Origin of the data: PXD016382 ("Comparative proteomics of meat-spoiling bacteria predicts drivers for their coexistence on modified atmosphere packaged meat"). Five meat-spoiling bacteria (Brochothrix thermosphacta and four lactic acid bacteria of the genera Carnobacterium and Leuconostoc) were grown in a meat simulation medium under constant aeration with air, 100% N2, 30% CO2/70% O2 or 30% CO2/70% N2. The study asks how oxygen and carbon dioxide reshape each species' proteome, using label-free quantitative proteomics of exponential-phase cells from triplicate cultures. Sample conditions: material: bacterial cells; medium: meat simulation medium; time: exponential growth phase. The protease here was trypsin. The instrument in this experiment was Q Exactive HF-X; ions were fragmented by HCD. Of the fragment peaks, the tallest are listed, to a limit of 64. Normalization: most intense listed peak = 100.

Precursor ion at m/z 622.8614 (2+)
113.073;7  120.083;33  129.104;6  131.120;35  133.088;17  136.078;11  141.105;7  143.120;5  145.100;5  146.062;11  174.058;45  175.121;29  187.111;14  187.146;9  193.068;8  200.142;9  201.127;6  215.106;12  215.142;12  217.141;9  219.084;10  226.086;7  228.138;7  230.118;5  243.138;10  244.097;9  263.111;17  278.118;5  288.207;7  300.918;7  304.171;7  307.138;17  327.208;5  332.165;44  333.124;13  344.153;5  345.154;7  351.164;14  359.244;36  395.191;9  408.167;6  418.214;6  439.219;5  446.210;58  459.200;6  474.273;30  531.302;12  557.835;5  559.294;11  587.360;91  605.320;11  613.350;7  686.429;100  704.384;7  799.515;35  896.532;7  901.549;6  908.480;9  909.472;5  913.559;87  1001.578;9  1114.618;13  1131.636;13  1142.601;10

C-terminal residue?
Arginine [R].

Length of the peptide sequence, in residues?
10 residues in total.

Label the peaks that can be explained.
175.121 = y1, 288.207 = y2, 359.244 = y3, 474.273 = y4, 587.360 = y5, 686.429 = y6, 799.515 = y7, 913.559 = y8, 1131.636 = y9, 332.165 = b2, 446.210 = b3, 559.294 = b4, 896.532 = y8-NH3, 304.171 = a2, 418.214 = a3, 531.302 = a4, 200.142 = internal NL-CO, 228.138 = internal NL, 327.208 = internal NLV, 333.124 = internal W[Dioxidation]N

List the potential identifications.
LW[Dioxidation]NLVLDALR [fairly confident]

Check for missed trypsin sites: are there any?
No site was missed.

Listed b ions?
b2, b3 and b4.

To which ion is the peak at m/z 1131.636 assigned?
m/z 1131.636 represents y9, namely the last 9 residues (WNLVLDALR), charge 1+.